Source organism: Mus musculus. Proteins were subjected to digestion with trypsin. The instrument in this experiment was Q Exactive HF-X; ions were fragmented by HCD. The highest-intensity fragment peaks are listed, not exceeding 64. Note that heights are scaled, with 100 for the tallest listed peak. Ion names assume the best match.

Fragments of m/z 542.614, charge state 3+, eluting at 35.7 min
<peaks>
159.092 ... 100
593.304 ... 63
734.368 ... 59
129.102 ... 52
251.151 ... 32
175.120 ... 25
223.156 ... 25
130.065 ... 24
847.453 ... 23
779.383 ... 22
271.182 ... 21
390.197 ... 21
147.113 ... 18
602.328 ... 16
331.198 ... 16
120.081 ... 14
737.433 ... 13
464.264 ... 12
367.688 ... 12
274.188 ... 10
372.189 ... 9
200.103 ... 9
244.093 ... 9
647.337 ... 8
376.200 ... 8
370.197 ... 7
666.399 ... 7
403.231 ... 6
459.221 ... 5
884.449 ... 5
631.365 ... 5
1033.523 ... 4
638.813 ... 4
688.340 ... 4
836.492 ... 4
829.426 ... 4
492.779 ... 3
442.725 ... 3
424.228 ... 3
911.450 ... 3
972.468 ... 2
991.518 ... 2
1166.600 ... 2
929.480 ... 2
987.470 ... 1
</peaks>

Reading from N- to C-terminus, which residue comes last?
K (lysine).

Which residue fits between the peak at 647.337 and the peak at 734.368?
The observed gap, 87.031, agrees with the residue mass of serine (S), 87.032.

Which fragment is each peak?
129.10,y1-18
147.11,y1
159.09,immonium W
223.16,a2
244.09,internal NE
251.15,b2
367.69,y6^2+
372.19,y3-18
390.20,y3
424.23,y7^2+
459.22,internal SEKN
464.26,b4
593.30,b5
638.81,y10^2+
647.34,y5
688.34,y11^2+
734.37,y6
779.38,b6
847.45,y7
1033.52,y8

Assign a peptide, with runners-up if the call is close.
HLVNEWLSEKNEK
P(correct): 99%